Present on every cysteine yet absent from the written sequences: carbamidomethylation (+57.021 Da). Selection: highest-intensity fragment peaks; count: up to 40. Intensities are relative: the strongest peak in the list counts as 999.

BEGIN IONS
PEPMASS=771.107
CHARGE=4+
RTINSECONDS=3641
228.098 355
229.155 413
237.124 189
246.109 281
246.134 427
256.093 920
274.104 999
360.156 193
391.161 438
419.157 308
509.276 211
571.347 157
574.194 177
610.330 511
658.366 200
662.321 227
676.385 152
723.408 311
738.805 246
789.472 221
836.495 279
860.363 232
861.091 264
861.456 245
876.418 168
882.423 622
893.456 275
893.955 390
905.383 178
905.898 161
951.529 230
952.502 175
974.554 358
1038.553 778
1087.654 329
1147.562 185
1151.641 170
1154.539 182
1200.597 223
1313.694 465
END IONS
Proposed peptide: DGTYPSNCDASKPFDSSTISDLLTSM(+15.99)KK
ID confidence: high
Modified residues: oxidation on M26 | Theoretical neutral mass: 3080.3954 Da | Bonds covered: 10 of 27 | Stretches of unproven order: D1-T3, P5-K12, P13-T18, S25-K28
Assignments: b3 = 274.10, b3-H2O = 256.09, y9 = 1038.55, y24+++ = 882.42, y5 = 610.33, y4-H2O++ = 246.13, y16++ 13C = 893.96, y9-CH4SO = 974.55, y6 = 723.41, b4-H2O = 419.16, a3 = 246.11, y7 = 836.50, y16++ = 893.46, y16-CH4SO++ = 861.46, y8 = 951.53, y4 = 509.28, internal PFD = 360.16, internal PSNCD = 574.19, y10 = 1151.64

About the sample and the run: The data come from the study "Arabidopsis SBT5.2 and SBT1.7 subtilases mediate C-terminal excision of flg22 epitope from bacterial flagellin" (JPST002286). Sample conditions: organism: Arabidopsis thaliana; strain: Columbia; material: submerged culture medium; genotype: wild type; medium: B5 liquid medium with 1% sucrose; extract: Lys-C/trypsin digest. The peptides result from digestion with trypsin. Data were collected with HCD fragmentation on Q Exactive.